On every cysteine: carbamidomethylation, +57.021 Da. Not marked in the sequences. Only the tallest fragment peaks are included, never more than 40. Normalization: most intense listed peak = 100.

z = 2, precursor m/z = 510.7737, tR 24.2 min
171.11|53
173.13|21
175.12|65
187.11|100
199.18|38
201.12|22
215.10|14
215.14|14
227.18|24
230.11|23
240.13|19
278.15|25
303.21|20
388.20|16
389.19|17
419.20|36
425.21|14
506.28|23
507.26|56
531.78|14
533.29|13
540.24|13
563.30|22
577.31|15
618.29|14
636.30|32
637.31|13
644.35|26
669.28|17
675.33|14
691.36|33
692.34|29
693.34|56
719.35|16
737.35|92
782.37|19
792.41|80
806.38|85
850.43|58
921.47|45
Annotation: 737.35 is y6 | 850.43 is y7 | 507.26 is y4 | 171.11 is b2 | 921.47 is y8 | 636.30 is y5 | 278.15 is y2 | 389.19 is y3-NH3 | 388.20 is y3-H2O | 618.29 is y5-H2O
Ranking:
1. VALTETQMK (confidence 99%)
Chemical formula: C43H77N11O15S | Precursor error: +0.7 ppm | Intensity explained: 31% | Residues whose order the peaks leave open: T6-Q7, M8-K9
Likely also present: DVDNATMVR [z=2] - 175.12 is y1 | 215.10 is b2 | 506.28 is y4 | 577.31 is y5 | 691.36 is y6 | 806.38 is y7

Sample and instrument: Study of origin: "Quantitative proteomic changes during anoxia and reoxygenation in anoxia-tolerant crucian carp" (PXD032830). Conditions of this sample: organism: Carassius carassius. Proteolysis was carried out with trypsin. Analysis was carried out on Q Exactive.